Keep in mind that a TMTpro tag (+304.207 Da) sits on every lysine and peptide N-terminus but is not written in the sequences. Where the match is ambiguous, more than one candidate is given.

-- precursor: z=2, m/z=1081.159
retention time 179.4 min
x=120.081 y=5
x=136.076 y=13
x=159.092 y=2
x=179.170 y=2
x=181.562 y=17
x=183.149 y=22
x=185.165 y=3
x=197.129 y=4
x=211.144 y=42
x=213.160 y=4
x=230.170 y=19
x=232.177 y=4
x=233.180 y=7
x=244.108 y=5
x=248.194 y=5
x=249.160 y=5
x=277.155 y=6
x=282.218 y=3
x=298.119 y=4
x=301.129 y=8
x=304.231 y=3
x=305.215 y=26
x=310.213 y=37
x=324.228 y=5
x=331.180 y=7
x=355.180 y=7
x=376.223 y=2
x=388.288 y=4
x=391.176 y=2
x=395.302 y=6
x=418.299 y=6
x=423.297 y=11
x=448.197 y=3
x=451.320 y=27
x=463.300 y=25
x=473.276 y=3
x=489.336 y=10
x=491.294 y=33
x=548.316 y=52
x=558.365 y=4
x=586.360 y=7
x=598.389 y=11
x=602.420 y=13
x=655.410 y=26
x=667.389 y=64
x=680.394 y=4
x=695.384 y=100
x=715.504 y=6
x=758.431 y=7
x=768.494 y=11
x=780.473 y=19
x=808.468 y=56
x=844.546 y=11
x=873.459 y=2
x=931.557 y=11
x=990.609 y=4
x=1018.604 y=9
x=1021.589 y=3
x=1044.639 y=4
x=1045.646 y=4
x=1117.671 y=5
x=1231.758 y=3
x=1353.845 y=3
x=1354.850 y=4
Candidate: WGFIPLVIYLGFK (0.99)
Backbone bonds with an ion: 11 of 12 | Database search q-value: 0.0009 | Source protein: Mitochondrial import receptor subunit TOM7 homolog (TOMM7, Q9P0U1) | Measured neutral mass: 2160.303 Da | Order not fixed by the main ion series: P5-L6
Fragment annotation: 451.320 -> y1, 598.389 -> y2, 655.410 -> y3, 768.494 -> y4, 931.557 -> y5, 1044.639 -> y6, 1353.845 -> y9, 491.294 -> b1, 548.316 -> b2, 695.384 -> b3, 808.468 -> b4, 1018.604 -> b6, 1117.671 -> b7, 463.300 -> a1, 667.389 -> a3, 780.473 -> a4, 990.609 -> a6, 183.149 -> internal IP-CO, 185.165 -> internal LV-CO, 211.144 -> internal IP, 213.160 -> internal LV, 249.160 -> internal IY-CO, 277.155 -> internal IY, 310.213 -> internal PLV, 324.228 -> internal IPL, 376.223 -> internal VIY, 423.297 -> internal IPLV, 586.360 -> internal PLVIY, 120.081 -> F immonium, 136.076 -> Y immonium, 159.092 -> W immonium, 305.215 -> cleaved tag, 1045.646 -> y6 isotope, 1354.850 -> y9 isotope

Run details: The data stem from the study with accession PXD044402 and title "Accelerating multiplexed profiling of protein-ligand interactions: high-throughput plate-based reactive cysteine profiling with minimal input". In terms of species, the sample is from Homo sapiens. Experimental condition: strain: HEK293T; material: cell lysate; extract: DBIA-labelled cysteine peptides, streptavidin enrichment. Digestion was done with trypsin. Peptides were fragmented with HCD and the spectra were recorded on Orbitrap Eclipse.